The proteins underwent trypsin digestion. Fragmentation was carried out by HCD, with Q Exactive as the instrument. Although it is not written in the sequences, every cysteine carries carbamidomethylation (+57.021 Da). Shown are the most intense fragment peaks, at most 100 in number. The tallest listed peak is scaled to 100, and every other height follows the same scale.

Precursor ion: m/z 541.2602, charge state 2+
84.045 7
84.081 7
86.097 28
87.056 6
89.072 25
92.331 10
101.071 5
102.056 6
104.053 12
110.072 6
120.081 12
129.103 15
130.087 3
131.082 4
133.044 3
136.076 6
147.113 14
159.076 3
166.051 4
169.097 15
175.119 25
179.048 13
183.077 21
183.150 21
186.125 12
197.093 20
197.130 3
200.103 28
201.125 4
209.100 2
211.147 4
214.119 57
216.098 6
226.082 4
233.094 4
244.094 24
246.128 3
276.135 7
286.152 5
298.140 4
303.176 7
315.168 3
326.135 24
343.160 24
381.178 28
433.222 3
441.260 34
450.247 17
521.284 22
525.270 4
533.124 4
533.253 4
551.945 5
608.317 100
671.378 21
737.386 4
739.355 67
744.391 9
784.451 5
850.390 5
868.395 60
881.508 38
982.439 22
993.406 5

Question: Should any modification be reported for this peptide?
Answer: No, nothing to report.

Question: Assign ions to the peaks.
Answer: y1 +R 175.12, y2 +Q 303.18, y3 +F 450.25, y4 +A 521.28, y5 +S 608.32, y6 +M 739.36, y7 +E 868.40, y8 +N 982.44, b2 +VN 214.12, b3 +E 343.16, y2-NH3 286.15, y3-NH3 433.22, y7-H2O 850.39, b2-NH3 197.09, b3-NH3 326.14, a2 186.13, a3 315.17, int. SA-CO 131.08, int. SA 159.08, int. NE-CO 216.10, int. NE-H2O 226.08, int. NE 244.09, int. FQ 276.14, imm(E-H2O) 84.05, imm(N) 87.06, imm(Q) 101.07, imm(E) 102.06, imm(M) 104.05, imm(F) 120.08

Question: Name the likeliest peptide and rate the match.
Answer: VNEMSAFQR, 99%

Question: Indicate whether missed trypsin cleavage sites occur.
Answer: Count: 0.

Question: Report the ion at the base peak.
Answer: m/z: 608.317 | Ion: y5 | Description: the last 5 residues (SAFQR), charge 1+